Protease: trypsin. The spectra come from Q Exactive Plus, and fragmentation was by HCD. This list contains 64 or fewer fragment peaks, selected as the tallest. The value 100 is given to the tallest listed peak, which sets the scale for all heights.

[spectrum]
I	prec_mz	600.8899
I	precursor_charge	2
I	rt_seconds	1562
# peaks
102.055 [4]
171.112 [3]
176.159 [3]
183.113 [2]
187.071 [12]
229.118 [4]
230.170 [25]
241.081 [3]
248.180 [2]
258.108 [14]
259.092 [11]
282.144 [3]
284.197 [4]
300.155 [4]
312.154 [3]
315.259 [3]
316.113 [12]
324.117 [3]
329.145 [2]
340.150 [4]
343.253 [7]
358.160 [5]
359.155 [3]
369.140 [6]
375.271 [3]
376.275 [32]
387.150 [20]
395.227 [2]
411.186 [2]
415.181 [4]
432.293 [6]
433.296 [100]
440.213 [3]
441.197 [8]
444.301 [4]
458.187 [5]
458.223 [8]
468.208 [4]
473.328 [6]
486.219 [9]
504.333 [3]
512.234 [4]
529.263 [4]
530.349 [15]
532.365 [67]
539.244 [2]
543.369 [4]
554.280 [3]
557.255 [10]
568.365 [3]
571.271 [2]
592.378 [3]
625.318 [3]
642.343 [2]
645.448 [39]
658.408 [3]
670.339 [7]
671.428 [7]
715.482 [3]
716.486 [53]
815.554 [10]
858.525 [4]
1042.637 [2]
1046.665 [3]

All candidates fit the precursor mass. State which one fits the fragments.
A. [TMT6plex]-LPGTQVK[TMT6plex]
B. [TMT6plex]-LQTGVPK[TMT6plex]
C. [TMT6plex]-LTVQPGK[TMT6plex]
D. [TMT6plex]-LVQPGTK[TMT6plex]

C.

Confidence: confident, 99%
Marked peaks: {"230.170": "tag ion", "315.259": "a1", "343.253": "b1", "376.275": "y1", "433.296": "y2", "444.301": "b2", "530.349": "y3", "543.369": "b3", "592.378": "parent-NH3 2+", "658.408": "y4", "671.428": "b4", "858.525": "y6"}